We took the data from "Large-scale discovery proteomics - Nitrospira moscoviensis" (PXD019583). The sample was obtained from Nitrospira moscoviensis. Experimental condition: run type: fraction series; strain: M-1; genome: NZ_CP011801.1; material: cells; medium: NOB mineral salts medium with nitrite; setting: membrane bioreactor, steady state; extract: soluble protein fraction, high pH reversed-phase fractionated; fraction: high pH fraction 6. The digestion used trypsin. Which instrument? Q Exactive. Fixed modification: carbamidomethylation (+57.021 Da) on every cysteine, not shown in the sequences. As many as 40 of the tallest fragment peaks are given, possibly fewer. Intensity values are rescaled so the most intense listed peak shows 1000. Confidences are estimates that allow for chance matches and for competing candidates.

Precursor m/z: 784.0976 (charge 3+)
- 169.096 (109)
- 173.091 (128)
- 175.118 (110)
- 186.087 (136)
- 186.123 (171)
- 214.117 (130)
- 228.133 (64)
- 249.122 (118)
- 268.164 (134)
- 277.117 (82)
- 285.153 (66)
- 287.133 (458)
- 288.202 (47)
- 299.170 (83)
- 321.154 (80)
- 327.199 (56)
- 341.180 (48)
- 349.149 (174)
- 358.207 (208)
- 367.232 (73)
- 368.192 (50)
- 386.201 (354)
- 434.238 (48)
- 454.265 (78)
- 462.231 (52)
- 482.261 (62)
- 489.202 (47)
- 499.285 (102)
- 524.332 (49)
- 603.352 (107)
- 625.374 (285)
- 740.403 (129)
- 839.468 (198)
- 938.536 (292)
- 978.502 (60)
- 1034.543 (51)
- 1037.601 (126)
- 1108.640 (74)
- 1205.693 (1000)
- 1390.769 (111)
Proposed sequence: TANVILGGAYGQPAVVVDTHVIR (prob. 99%)
Mods: none
Theoretical neutral mass: 2349.2805 Da
Precursor error: -4.0 ppm
Share of listed intensity explained: 88%
Cleavages seen: 15 of 22
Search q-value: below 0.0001
Source protein: Endonuclease III (nth, A0A0K2GC23)
Species: Nitrospira moscoviensis
Order taken from the database: T1-A2, L6-Y10, G11-Q12, H20-V21
Matched peaks:
- 169.096 (109) <internal-PA>
- 173.091 (128) <b2>
- 175.118 (110) <y1>
- 186.087 (136) <internal-AN>
- 186.123 (171) <internal-NV-CO>
- 214.117 (130) <internal-NV>
- 228.133 (64) <internal-LGG>
- 249.122 (118) <?>
- 268.164 (134) <internal-PAV>
- 277.117 (82) <?>
- 285.153 (66) <internal-ANV>
- 287.133 (458) <b3>
- 288.202 (47) <y2>
- 299.170 (83) <internal-LGGA>
- 321.154 (80) <?>
- 327.199 (56) <internal-NVI>
- 341.180 (48) <?>
- 349.149 (174) <internal-YGQ>
- 358.207 (208) <a4>
- 367.232 (73) <internal-PAVV>
- 368.192 (50) <b4-H2O>
- 386.201 (354) <b4>
- 434.238 (48) <?>
- 454.265 (78) <?>
- 462.231 (52) <?>
- 482.261 (62) <b5-NH3>
- 489.202 (47) <?>
- 499.285 (102) <b5>
- 524.332 (49) <y4>
- 603.352 (107) <y11++>
- 625.374 (285) <y5>
- 740.403 (129) <y6>
- 839.468 (198) <y7>
- 938.536 (292) <y8>
- 978.502 (60) <?>
- 1034.543 (51) <?>
- 1037.601 (126) <y9>
- 1108.640 (74) <y10>
- 1205.693 (1000) <y11>
- 1390.769 (111) <y13>